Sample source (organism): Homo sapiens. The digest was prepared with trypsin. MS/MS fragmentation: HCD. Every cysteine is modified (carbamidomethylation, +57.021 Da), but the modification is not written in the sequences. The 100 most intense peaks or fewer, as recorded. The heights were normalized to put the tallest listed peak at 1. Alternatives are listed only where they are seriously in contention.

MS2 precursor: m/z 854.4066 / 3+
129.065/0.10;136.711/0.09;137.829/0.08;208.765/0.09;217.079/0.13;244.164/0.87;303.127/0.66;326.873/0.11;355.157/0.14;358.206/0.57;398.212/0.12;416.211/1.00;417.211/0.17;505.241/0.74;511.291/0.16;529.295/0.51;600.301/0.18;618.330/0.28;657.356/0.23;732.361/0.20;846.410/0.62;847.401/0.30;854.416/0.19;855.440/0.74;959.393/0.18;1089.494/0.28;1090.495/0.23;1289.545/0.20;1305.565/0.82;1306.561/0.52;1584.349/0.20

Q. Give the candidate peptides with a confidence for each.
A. {"SSQLLQGDSIQVSENENNIM[Oxidation]NPK": "very strong"}

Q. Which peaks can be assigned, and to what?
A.
- 217.079: SE internal
- 244.164: y2
- 303.127: b3
- 358.206: y3
- 416.211: b4
- 417.211: b4 isotope
- 505.241: y4
- 529.295: b5
- 618.330: y5
- 657.356: b6
- 732.361: y6
- 846.410: y7
- 1089.494: y9
- 1090.495: y9 isotope
- 1305.565: y11
- 1306.561: y11 isotope

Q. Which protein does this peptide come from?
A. Zinc finger protein 227 (ZNF227, Q86WZ6), residues 135 to 157.